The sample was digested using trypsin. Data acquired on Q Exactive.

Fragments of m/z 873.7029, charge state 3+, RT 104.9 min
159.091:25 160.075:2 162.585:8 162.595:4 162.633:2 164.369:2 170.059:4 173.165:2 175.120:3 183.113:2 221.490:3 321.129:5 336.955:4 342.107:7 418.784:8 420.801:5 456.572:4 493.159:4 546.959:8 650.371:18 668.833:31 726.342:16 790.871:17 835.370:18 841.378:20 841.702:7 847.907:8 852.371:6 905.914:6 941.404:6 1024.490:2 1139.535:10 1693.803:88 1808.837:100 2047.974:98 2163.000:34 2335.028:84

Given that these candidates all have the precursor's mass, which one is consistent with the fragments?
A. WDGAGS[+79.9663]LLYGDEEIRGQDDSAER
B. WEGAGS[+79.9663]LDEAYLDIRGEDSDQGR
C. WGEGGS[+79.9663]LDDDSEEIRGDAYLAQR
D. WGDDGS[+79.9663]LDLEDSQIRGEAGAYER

Best fit: D
Count of matched b and y ions: 1 for A, 1 for B, 2 for C and 7 for D.

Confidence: near certain, 99%
Peak identities:
- 159.091: imm W
- 175.120: y1
- 668.833: y12 2+
- 726.342: y13 2+
- 790.871: y14 2+
- 835.370: y8-NH3
- 852.371: y8
- 941.404: b9-H3PO4
- 1024.490: y19-H3PO4 2+
- 1139.535: y21-H3PO4 2+
- 1693.803: y15
- 1808.837: y16
- 2047.974: y19-H3PO4
- 2163.000: y20-H3PO4
- 2335.028: y22-H3PO4